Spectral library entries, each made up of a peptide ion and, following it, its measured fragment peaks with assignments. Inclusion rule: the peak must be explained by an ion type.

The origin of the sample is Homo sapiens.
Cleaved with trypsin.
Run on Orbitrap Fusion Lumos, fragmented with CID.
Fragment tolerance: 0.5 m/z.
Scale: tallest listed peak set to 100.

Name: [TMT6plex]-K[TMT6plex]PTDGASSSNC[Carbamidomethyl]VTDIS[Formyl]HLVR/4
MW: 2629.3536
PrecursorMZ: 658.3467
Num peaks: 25
448.20 17 y11^3
450.82 46 b4^2
484.86 35 y8^2
514.88 21 b6^2
524.49 20 y4
558.40 20 b7^2
602.00 28 b8^2
614.20 19 y10^2
639.32 43 y5
640.34 18 y5+i
645.44 28 b9^2
671.38 27 y11^2
702.52 59 b10^2
752.51 22 y6
768.40 14 b3-NH3
782.55 81 b11^2
786.57 18 b18^3
819.75 36 b19^3
832.13 36 b12^2
866.04 17 y16^2
867.45 37 y7
940.16 36 b14^2
968.47 100 y8
969.50 29 y8+i
1067.59 13 y9
Conf.: good

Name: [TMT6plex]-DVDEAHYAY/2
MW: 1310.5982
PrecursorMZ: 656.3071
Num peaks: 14
235.10 2 y2-H2O
416.22 2 y3
434.74 14 y7^2
448.73 77 b6^2
530.25 83 b7^2
553.25 5 y4
559.28 10 b3
565.78 100 b8^2
624.42 24 y5
647.37 12 parent-H2O^2
688.36 10 b4
753.24 5 y6
759.37 26 b5
896.48 21 b6
Conf.: firm

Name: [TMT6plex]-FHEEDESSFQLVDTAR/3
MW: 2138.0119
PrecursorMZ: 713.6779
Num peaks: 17
444.43 29 b5^2 or y4-H2O
462.30 41 y4
508.99 44 b6^2
543.49 20 y5-H2O or b7-H2O^2
552.58 36 b7^2
561.38 53 y5
660.28 18 b9-H2O^2
674.48 44 y6
675.44 25 y6+i
733.73 100 b10^2
790.30 97 b11^2
802.52 30 y7
803.48 20 y7+i
813.49 24 y14^2
830.54 44 b12-H2O^2
839.89 41 b12^2
897.39 18 b13^2
Conf.: firm

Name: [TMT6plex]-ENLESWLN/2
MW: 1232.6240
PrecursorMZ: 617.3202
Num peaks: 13
246.17 16 y2
432.30 9 y3
473.31 19 b2
519.27 13 y4
586.44 10 b3
608.38 15 parent-H2O^2
630.47 22 y5-H2O
715.46 35 b4
716.49 9 b4+i
784.36 6 b5-H2O
802.46 20 b5
988.55 100 b6
1101.60 31 b7
Conf.: firm